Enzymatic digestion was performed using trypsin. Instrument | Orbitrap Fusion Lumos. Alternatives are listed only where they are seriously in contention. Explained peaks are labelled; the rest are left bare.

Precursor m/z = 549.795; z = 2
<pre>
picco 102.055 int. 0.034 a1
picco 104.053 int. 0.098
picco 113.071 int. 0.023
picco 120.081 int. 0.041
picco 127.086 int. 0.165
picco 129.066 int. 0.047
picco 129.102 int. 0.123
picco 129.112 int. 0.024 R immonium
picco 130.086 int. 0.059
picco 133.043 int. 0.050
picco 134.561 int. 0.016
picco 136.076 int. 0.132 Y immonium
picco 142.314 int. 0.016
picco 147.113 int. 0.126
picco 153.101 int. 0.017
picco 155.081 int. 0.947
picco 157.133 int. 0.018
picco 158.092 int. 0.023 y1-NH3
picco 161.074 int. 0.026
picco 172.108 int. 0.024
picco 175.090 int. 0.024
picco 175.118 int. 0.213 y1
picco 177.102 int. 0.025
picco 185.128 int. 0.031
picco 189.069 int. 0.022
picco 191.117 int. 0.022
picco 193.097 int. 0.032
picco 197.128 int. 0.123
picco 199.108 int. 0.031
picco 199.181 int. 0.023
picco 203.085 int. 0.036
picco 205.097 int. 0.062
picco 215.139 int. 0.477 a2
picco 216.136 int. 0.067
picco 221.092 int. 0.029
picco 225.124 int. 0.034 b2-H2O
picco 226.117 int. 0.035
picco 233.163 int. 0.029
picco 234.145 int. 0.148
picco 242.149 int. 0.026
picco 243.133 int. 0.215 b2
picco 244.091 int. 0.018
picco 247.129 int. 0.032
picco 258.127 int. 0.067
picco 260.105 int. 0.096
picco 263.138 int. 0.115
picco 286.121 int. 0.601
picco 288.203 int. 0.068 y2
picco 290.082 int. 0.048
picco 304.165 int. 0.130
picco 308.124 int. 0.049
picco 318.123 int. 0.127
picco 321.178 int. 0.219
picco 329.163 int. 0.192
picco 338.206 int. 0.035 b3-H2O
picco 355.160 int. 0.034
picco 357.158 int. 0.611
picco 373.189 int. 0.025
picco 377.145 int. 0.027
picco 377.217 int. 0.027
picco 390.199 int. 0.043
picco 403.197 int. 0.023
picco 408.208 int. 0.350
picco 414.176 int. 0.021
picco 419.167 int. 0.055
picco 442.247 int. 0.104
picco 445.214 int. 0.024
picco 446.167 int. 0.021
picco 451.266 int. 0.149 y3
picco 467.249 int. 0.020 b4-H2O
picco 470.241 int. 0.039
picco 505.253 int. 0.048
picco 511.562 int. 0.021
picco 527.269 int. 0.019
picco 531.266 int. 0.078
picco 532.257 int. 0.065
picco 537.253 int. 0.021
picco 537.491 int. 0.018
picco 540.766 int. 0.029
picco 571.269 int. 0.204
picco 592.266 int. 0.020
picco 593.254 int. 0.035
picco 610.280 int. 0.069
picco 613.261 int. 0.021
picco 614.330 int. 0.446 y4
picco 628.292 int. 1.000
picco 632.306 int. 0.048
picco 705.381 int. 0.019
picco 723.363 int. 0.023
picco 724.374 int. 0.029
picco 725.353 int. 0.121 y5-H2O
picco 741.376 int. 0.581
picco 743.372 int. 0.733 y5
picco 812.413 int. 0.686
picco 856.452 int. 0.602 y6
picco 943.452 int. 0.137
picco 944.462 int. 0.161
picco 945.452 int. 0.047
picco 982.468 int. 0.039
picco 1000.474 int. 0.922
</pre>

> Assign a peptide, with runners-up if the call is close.
1) EIIEYYLR	firm, 99%

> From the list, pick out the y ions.
y1, y2, y3, y4, y5 and y6.